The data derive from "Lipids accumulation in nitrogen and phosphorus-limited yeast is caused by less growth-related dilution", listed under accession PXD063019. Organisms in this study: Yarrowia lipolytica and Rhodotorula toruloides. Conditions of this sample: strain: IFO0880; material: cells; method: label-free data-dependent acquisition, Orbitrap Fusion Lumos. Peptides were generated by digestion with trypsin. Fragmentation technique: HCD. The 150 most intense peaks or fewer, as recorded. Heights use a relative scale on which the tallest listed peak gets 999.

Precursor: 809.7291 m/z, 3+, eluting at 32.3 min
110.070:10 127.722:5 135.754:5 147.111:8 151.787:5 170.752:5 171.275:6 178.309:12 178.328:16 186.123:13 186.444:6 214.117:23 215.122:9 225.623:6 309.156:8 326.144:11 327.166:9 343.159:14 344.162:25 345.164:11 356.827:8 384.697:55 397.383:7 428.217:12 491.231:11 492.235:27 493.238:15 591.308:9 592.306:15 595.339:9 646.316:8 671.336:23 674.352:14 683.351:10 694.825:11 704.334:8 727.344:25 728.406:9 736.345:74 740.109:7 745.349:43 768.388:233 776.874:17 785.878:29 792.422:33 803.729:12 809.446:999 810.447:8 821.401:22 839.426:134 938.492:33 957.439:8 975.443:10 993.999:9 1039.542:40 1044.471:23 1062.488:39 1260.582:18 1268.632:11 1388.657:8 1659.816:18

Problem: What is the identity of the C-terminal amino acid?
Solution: K = lysine.

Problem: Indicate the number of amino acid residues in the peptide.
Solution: 24 residues long.

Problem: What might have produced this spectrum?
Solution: STHPPPSPSSSPTQTVAPPSENPK, probability 99%

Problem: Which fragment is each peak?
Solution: 110.070 is imm. H, 147.111 is y1+, 309.156 is b6++, 326.144 is b3+, 327.166 is y6-H2O++, 384.697 is y7++, 428.217 is int(PTQT), 671.336 is y6+, 674.352 is y13-H2O++, 683.351 is y13++, 694.825 is b14++, 704.334 is b7+, 736.345 is b15-H2O++, 745.349 is b15++, 768.388 is y7+, 785.878 is b16-H2O++, 803.729 is parent-H2O+++, 839.426 is y8+, 938.492 is y9+, 957.439 is b10-H2O+, 975.443 is b10+, 993.999 is y20-H2O++, 1039.542 is y10+, 1044.471 is b11-H2O+, 1062.488 is b11+, 1260.582 is b13+, 1268.632 is y12+, 1388.657 is b14+

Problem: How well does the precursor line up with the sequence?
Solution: Calculated m/z 809.7311 implies an error of -2.4 ppm.

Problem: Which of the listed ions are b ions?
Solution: b3, b6, b7, b10, b11, b13, b14 and b15.